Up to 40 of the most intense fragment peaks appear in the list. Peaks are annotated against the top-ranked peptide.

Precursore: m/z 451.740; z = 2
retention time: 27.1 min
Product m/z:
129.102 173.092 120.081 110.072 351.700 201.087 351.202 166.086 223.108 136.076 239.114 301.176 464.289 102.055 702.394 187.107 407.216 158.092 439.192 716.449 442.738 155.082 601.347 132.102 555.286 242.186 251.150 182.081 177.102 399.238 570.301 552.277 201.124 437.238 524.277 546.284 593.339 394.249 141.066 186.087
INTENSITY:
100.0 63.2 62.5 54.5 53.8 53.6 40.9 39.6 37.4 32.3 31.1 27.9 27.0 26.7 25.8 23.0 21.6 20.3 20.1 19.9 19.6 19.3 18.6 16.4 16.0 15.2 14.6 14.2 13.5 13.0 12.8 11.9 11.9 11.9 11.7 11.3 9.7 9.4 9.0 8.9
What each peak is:
166.086  y(1)
223.108  y(2)
351.202  y(3)
464.289  y(4)
601.347  y(5)
301.176  y(5)++
702.394  y(6)
351.700  y(6)++
201.087  b(2)
439.192  b(4)
552.277  b(5)
407.216  y(7)-H2O++
173.092  a(2)
442.738  precursor-H2O++
239.114  int TH
242.186  int IK
251.150  int HI
102.055  immonium E
110.072  immonium H
120.081  immonium F
Proposed peptide: AETHIKGF
How sure: very high
Close rivals: nothing close
Modified residues: none | Share of listed intensity explained: 63% | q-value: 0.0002 | From protein: Leucine-rich PPR motif-containing protein, mitochondrial (LRPPRC, P42704) | Residues: 1093-1100 | Protein's organism: Homo sapiens | Measured neutral mass: 901.465 Da | Residues whose order the peaks leave open: A1-E2

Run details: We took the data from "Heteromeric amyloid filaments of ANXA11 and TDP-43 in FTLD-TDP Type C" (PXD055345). The sample is from Homo sapiens. Sarkosyl-insoluble filaments were extracted from cortex of individuals with FTLD-TDP Type C and analysed by chymotryptic peptide mass spectrometry. The aim was to identify the proteins that make up the filaments, including ANXA11 together with TDP-43. Runs are STAGE-tip peptide fractions from two individuals. Recorded for this sample: material: prefrontal cortex, sarkosyl-insoluble filament extract; clinical group: FTLD-TDP type C; extract: sarkosyl-insoluble, chymotrypsin digest; fraction: 2. Cleaved with chymotrypsin. Data were collected with HCD fragmentation on Q Exactive Plus.